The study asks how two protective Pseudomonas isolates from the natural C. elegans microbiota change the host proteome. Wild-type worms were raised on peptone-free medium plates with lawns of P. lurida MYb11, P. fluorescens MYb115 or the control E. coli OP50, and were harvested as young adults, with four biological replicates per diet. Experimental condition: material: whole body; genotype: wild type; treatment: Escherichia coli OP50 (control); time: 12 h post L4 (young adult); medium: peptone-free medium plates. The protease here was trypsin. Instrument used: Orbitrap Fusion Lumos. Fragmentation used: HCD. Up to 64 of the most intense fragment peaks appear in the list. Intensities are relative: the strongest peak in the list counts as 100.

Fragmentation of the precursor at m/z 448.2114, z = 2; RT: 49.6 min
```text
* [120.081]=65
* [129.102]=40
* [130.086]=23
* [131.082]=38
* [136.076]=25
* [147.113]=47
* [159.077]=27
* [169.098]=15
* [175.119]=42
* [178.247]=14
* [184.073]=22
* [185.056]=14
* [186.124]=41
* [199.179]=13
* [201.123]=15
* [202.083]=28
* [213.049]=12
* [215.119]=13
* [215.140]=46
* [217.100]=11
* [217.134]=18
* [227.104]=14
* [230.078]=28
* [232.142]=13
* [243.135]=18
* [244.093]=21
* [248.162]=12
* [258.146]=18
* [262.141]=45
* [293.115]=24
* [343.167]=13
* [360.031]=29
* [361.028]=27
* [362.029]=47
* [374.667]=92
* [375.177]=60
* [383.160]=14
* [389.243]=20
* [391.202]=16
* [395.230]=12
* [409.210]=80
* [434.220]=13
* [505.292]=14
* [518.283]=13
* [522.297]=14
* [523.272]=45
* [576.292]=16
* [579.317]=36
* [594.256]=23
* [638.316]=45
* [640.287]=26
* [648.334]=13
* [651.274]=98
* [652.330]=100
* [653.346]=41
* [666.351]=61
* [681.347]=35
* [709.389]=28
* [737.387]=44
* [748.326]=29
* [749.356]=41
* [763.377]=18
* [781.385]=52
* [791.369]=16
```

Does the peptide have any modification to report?
Modifications to report: none.

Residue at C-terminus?
K = lysine.

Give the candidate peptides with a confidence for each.
NDSGIFDK - 99%

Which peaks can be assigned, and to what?
immonium F = 120.08; y1-H2O = 129.10; y1-NH3 = 130.09; y1 = 147.11; a2 = 202.08; b2-NH3 = 213.05; b2 = 230.08; y2 = 262.14; y3-H2O = 391.20; y3 = 409.21; y4 = 522.30; y5 = 579.32; y6-H2O = 648.33; y6 = 666.35; y7 = 781.39
Probably mixed in: SAVDQFTK, charge 2, m/z 448.23; its peaks: b2 = 159.08; y2 = 248.16; b3 = 258.15; y3 = 395.23; y5 = 638.32; y6 = 737.39; b7 = 749.36